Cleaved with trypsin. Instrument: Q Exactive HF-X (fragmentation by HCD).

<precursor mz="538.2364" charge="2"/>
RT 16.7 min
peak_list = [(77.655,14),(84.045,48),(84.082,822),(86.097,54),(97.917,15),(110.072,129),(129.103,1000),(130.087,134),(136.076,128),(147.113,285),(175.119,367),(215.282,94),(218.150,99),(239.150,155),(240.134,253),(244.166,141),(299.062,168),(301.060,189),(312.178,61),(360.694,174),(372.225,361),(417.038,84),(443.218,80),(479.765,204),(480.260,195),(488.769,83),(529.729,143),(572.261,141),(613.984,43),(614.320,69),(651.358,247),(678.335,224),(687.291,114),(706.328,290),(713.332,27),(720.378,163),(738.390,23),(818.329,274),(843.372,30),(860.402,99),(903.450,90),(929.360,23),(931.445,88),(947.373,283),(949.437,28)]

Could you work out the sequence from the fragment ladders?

Precursor neutral mass is 1074.458 Da (m/z 538.2364, charge state 2+).

Beginning at water plus a proton (19.018), read the y ions from the C-terminus:
y1 175.119: +156.101 = R
y3 443.218: +268.099 = tentatively H + M, order unknown
y4 572.261: +129.043 = E
y5 687.291: +115.030 = D
y6 818.329: +131.038 = M
y7 947.373: +129.044 = E
From the end of the y ladder to the whole peptide (MH+): 128.09 = K

From these steps alone: KEMDE[gap 268.099]R.

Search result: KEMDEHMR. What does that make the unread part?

Gap 268.099 -> HM (268.099)
Whole peptide: calculated 1074.459 Da, measured 1074.458.

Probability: 99%
What each peak is: imm. E-H2O = 84.045 | imm. K-NH3 = 84.082 | imm. H = 110.072 | y1 = 175.119 | b2-H2O = 240.134 | y3 = 443.218 | p-NH3^2+ = 529.729 | y4 = 572.261 | y5 = 687.291 | y6 = 818.329 | y7-H2O = 929.360 | y7 = 947.373